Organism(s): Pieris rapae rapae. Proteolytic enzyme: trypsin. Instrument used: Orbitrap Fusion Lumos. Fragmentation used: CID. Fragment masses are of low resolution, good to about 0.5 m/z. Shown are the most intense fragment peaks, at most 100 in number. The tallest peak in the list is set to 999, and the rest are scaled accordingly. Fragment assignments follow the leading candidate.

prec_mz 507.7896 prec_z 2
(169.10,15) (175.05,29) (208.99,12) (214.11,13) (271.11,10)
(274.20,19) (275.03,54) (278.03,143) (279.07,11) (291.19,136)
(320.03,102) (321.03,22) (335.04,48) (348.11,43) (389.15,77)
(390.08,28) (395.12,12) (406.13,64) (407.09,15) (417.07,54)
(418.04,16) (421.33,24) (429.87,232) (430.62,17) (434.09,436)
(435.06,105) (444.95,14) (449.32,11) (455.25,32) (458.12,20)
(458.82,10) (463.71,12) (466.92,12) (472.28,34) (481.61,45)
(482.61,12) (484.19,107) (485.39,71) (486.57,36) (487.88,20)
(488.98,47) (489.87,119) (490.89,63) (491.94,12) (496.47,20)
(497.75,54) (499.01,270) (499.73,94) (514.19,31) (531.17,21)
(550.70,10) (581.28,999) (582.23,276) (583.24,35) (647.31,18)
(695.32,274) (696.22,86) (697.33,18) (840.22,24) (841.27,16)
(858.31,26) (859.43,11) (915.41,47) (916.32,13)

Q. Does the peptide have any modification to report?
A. None to report.

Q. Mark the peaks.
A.
mz,ion
581.28,y5
434.09,b4
582.23,y5 M+1
695.32,y6
499.01,precursor-H2O²⁺
429.87,y7²⁺
291.19,y5²⁺
484.19,y4
435.06,b4 M+1
320.03,b3
499.73,precursor-NH3²⁺
696.22,y6 M+1
406.13,a4
417.07,b4-NH3
915.41,y8
348.11,y6²⁺
514.19,b5-NH3
175.05,y1
858.31,y7
531.17,b5
458.12,y8²⁺
418.04,b4-NH3 M+1
916.32,y8 M+1
859.43,y7 M+1

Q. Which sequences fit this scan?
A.
1. VGYNPPLVR - 99%

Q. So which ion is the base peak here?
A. Identity of m/z 581.28: y5 - the last 5 residues (PPLVR), charge 1+.